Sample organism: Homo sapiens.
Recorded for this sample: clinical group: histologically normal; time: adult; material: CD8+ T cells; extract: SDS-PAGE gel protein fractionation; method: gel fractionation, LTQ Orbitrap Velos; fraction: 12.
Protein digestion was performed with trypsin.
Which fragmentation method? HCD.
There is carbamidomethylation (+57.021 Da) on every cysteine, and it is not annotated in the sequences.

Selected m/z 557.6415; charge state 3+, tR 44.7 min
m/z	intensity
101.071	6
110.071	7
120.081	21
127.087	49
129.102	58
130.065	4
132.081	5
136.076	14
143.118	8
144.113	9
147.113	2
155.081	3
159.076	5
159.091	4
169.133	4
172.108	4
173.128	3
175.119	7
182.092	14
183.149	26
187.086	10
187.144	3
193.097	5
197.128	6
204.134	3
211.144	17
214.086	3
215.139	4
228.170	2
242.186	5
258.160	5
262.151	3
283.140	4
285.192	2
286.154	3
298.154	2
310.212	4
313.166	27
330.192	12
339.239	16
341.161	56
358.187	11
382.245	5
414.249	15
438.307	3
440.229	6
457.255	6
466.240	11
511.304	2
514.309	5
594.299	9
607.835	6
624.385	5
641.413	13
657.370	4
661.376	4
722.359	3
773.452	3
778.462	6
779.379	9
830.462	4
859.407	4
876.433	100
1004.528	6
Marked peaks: 101.071 Imm-Q | 120.081 Imm-F | 127.087 internal PG-28 | 144.113 a1 | 155.081 internal PG | 159.091 Imm-W | 169.133 internal VP-28 | 172.108 b1 | 175.119 y1 | 183.149 internal PI-28 | 197.128 internal VP | 211.144 internal PI | 242.186 internal IK | 258.160 internal WV-28 | 262.151 y2 | 283.140 internal PGQ | 286.154 internal WV | 310.212 internal VPI | 330.192 a2 | 339.239 internal PIK | 341.161 b2-17 | 358.187 b2 | 438.307 internal VPIK | 440.229 b3-17 | 457.255 b3 | 466.240 y4 | 594.299 y5 | 607.835 y11(2+) | 657.370 y12(2+) | 722.359 y6 | 778.462 b6-17 | 779.379 y7 | 859.407 y8-17 | 876.433 y8 | 1004.528 y9
Shortlist:
1. [Carbamyl]-KWVPIKPGQQGFSR: 99%
Mods: carbamylation on the N-terminus
Theoretical neutral mass: 1669.9053 Da
Mass error: -1.5 ppm
Share of listed intensity explained: 65%
From protein: Ena/VASP-like protein (EVL, Q9UI08)
Position in protein: 22-35
Species: Homo sapiens
Order not fixed by the main ion series: P4-I5, G11-F12